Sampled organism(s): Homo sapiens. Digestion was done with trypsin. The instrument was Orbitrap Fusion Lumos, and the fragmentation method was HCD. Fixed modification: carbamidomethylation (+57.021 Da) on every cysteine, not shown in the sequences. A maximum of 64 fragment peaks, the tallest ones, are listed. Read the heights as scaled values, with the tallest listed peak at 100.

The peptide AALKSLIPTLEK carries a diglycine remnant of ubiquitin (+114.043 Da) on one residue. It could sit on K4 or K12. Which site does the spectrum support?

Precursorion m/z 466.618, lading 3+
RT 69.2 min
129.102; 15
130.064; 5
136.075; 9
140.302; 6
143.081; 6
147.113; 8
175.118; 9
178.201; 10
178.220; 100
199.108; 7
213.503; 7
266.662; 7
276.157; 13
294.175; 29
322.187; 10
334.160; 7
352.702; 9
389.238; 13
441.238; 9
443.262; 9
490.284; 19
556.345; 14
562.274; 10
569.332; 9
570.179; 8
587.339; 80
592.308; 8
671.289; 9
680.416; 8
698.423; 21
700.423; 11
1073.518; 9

The signal assigned to y5²⁺ at 294.175, y5 at 587.339 and b6 at 698.423 is compatible with K4 and not with K12. The modification is on K4: AALK(gg)SLIPTLEK.

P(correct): 99%
Ions assigned:
587.339  y5
294.175  y5²⁺
698.423  b6
490.284  y4
129.102  y1-H2O
556.345  internal LK(gg)SL
389.238  y3
276.157  y2
700.423  y6
569.332  y5-H2O
441.238  internal PTLE
443.262  internal LK(gg)S
680.416  b6-H2O
147.113  y1
199.108  internal PT
143.081  b2